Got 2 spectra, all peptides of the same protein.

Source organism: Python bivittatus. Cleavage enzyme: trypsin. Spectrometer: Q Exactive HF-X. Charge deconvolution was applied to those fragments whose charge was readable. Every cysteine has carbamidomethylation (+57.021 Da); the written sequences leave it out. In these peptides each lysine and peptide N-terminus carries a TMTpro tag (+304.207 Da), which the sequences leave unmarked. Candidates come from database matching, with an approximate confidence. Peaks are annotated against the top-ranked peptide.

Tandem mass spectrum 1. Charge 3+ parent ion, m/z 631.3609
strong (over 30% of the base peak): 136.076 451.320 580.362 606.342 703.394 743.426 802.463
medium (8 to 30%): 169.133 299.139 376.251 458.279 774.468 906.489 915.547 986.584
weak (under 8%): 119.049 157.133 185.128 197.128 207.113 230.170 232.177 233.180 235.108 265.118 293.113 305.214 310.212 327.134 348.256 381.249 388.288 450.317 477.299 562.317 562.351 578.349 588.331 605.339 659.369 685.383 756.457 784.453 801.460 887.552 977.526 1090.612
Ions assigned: 451.320: y1 | 580.362: y2 | 743.426: y3 | 906.489: y4 | 977.526: y5 | 1090.612: y6 | 376.251: b1 | 477.299: b2 | 606.342: b3 | 703.394: b4 | 802.463: b5 | 915.547: b6 | 986.584: b7 | 562.351: y2-H2O | 588.331: b3-H2O | 685.383: b4-H2O | 784.453: b5-H2O | 348.256: a1 | 578.349: a3 | 774.468: a5 | 887.552: a6 | 157.133: int IA-CO | 169.133: int PV-CO | 185.128: int IA | 197.128: int PV | 207.113: int AY-CO | 235.108: int AY | 265.118: int YE-CO | 293.113: int YE | 299.139: int YY-CO | 310.212: int PVI | 327.134: int YY | 381.249: int PVIA | 136.076: immonium Y | 305.214: whole tag
Likeliest peptide: ATEPVIAYYEK
Posterior probability: 0.99

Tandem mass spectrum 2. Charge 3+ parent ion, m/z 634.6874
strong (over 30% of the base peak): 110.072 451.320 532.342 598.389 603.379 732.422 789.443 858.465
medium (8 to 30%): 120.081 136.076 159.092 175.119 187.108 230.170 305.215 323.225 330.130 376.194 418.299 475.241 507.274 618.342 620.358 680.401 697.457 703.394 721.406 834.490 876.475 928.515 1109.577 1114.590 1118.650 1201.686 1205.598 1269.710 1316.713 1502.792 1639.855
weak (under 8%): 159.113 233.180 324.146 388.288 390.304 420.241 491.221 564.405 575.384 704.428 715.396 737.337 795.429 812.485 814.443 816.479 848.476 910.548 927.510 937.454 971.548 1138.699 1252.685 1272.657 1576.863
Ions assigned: 451.320: y1 | 598.389: y2 | 697.457: y3 | 812.485: y4 | 927.510: y5 | 418.299: b1 | 532.342: b2 | 603.379: b3 | 732.422: b4 | 789.443: b5 | 876.475: b6 | 1205.598: b9 | 715.396: b4-NH3 | 858.465: b6-H2O | 390.304: a1 | 575.384: a3 | 704.428: a4 | 848.476: a6 | 159.113: int SV-CO | 187.108: int SV | 330.130: int VDD | 120.081: immonium F | 305.215: whole tag
Likeliest peptide: INAEGSVDDVFK
Posterior probability: 0.99

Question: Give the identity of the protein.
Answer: Adenylate kinase isoenzyme 1 (AK1, A0A9F2R323).

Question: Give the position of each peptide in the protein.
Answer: ATEPVIAYYEK (518-528), INAEGSVDDVFK (535-546).

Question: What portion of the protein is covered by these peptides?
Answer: In residues: 23 of 556, or 4%.